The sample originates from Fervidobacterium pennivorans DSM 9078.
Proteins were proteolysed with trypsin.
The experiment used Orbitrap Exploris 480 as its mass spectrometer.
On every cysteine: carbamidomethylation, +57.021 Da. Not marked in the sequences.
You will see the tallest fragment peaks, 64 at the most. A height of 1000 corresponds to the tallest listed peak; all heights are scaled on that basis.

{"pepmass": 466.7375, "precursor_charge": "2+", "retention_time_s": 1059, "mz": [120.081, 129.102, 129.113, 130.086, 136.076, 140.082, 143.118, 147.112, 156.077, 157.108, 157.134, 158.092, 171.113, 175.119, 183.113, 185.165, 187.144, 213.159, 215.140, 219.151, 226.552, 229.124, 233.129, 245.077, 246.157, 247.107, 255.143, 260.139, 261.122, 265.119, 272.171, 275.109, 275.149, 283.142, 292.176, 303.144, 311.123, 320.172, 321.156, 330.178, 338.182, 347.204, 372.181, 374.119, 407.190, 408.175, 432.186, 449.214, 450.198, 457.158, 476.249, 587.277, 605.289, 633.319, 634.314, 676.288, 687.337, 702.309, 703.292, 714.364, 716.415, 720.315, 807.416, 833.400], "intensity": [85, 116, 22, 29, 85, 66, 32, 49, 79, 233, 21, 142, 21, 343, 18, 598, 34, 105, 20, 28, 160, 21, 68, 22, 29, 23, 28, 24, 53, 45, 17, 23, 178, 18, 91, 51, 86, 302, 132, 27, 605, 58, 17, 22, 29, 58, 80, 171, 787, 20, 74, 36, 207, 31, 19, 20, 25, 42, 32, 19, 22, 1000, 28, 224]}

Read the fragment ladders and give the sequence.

The uncharged mass of the precursor at m/z 466.7375 (2+) is 931.460 Da.

y ladder as read from the C-terminus, with water plus a proton (19.018) as the base:
y1 175.119: +156.101 = R
y2 246.157: +71.038 = A
y3 347.204: +101.047 = T
y4 476.249: +129.045 = E
y5 605.289: +129.040 = E
y6 720.315: +115.026 = D
y7 833.400: +113.085 = L/I
Final y -> MH+: 99.07 = V

Answer: the peptide is VIDEETAR, with calculated mass 931.461 Da. Note that the steps do not separate L from I.

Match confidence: 99%
Ion assignments: 129.113: R immonium; 157.108: y1-H2O; 158.092: y1-NH3; 175.119: y1; 185.165: a2; 213.159: b2; 245.077: int. DE; 246.157: y2; 303.144: y5 2+; 330.178: y3-NH3; 347.204: y3; 374.119: int. DEE; 476.249: y4; 587.277: y5-H2O; 605.289: y5; 702.309: y6-H2O; 703.292: y6-NH3; 720.315: y6; 833.400: y7